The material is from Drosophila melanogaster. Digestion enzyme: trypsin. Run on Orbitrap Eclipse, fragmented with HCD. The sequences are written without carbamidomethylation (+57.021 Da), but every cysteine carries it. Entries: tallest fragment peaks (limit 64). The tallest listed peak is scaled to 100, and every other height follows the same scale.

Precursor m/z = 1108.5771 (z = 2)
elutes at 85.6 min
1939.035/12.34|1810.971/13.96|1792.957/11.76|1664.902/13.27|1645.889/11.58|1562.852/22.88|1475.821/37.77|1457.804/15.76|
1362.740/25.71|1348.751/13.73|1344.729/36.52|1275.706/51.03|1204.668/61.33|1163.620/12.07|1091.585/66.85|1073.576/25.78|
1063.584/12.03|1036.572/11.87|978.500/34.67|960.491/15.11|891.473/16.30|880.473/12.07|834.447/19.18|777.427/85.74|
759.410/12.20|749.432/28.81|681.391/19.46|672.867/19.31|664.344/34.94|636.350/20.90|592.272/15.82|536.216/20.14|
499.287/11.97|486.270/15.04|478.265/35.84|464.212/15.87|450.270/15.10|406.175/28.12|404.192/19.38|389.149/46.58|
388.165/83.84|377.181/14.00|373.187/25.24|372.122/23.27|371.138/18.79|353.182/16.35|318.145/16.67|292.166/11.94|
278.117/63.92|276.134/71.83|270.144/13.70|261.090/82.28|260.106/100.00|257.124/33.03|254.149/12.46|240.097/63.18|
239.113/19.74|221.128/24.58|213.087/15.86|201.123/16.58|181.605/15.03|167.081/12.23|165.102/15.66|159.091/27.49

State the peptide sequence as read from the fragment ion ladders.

Neutral precursor mass: 2215.140 Da, from m/z 1108.5771 at charge 2+.

The b ladder begins at 1.007 (a proton) and is read from the N-terminus:
b2 292.166: +291.159 = perhaps K + Y (order unknown)
b(n) 478.265: +186.099 = perhaps W, or S + V (order unknown)
b(n) 664.344: +186.079 = W
b(n) 777.427: +113.083 = L/I
b(n) 834.447: +57.020 = G
b(n) 891.473: +57.026 = G
b(n) 978.500: +87.027 = S
b(n) 1091.585: +113.085 = L/I
b(n) 1204.668: +113.083 = L/I
b(n) 1275.706: +71.038 = A
b(n) 1362.740: +87.034 = S
b(n) 1475.821: +113.081 = L/I
b(n) 1562.852: +87.031 = S
b(n) 1810.971: +248.119 = perhaps F + T (order unknown)
b(n) 1939.035: +128.064 = Q
The last b ion falls 259.10 short of MH+ minus water, which corresponds to perhaps C(+57.02) + V, or M + Q (order unknown)

These steps get as far as [gap 291.159][gap 186.099]WLGGSLLASLS[gap 248.119]Q[gap 259.10], leaving the gaps open. Read L as L or I.

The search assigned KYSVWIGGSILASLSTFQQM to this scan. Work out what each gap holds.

291.159 Da is KY, whose residues add up to 291.158.
186.099 Da is SV, whose residues add up to 186.100.
248.119 Da is TF, whose residues add up to 248.116.
259.10 Da is QM, whose residues add up to 259.099.
The whole peptide comes to 2215.135 Da, against 2215.140 measured.

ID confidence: 0.99
Interpreted peaks: 278.117 [y2+]; 406.175 [y3+]; 292.166 [b2+]; 478.265 [b4+]; 664.344 [b5+]; 777.427 [b6+]; 834.447 [b7+]; 891.473 [b8+]; 978.500 [b9+]; 1091.585 [b10+]; 1204.668 [b11+]; 1275.706 [b12+]; 1362.740 [b13+]; 1475.821 [b14+]; 1562.852 [b15+]; 1810.971 [b17+]; 1939.035 [b18+]; 260.106 [y2-H2O+]; 261.090 [y2-NH3+]; 388.165 [y3-H2O+]; 389.149 [y3-NH3+]; 536.216 [y4-NH3+]; 759.410 [b6-H2O+]; 960.491 [b9-H2O+]; 1073.576 [b10-H2O+]; 1344.729 [b13-H2O+]; 672.867 [b13-H2O++]; 1457.804 [b14-H2O+]; 1645.889 [b16-H2O+]; 1792.957 [b17-H2O+]; 450.270 [a4+]; 636.350 [a5+]; 749.432 [a6+]; 1063.584 [a10+]; 201.123 [internal-SI]; 257.124 [internal-QQ]; 276.134 [internal-FQ]; 373.187 [internal-SVW]; 377.181 [internal-TFQ]; 404.192 [internal-FQQ]; 464.212 [internal-STFQ]; 486.270 [internal-SVWI]; 159.091 [W immonium]